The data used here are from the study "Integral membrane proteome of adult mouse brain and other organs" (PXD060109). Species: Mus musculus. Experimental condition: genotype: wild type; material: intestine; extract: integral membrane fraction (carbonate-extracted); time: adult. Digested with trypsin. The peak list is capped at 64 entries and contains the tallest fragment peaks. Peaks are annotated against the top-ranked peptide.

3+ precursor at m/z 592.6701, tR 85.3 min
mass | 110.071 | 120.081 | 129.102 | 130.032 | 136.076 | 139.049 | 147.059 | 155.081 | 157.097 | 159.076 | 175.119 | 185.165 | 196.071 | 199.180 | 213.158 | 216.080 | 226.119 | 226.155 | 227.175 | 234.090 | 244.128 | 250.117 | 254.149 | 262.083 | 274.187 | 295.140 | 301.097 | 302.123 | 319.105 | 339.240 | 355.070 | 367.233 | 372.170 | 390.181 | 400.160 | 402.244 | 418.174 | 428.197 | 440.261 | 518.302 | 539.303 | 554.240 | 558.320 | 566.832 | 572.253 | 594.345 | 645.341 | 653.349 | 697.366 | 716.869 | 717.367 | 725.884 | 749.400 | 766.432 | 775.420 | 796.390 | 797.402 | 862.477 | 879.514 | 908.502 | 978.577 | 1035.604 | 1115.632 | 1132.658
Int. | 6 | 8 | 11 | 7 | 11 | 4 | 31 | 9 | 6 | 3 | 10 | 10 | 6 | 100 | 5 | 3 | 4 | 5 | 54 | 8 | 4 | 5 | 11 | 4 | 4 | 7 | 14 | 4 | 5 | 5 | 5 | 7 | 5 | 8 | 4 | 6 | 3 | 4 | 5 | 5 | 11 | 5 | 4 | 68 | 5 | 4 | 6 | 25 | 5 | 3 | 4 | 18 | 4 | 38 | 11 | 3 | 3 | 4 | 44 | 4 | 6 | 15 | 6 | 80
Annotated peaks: 175.119 y1 +R, 274.187 y2 +V, 402.244 y3 +Q, 539.303 y4 +H, 653.349 y5 +N, 766.432 y6 +I, 879.514 y7 +I, 440.261 y7++, 978.577 y8 +V, 1035.604 y9 +G, 518.302 y9++, 1132.658 y10 +P, 566.832 y10++, 697.366 y12++ +SC(pam), 725.884 y13++ +G, 775.420 y14++ +V, 227.175 b2 +LL, 749.400 y6-NH3, 862.477 y7-NH3, 1115.632 y10-NH3, 558.320 y10-NH3++, 645.341 y11-NH3++, 716.869 y13-H2O++, 717.367 y13-NH3++, 199.180 a2, 129.102 internal VG-CO, 155.081 internal PG, 157.097 internal VG, 185.165 internal LV-CO, 213.158 internal LV, 226.119 internal VGS-H2O, 234.090 internal SC(pam)-CO, 244.128 internal VGS, 254.149 internal PGV, 262.083 internal SC(pam), 301.097 internal GSC(pam)-H2O, 319.105 internal GSC(pam), 367.233 internal PGVI, 418.174 internal VGSC(pam), 428.197 internal C(pam)PGV, 110.071 immonium H
Sequence: LLVGSC(pam)PGVIINHQVR [likely, 75%]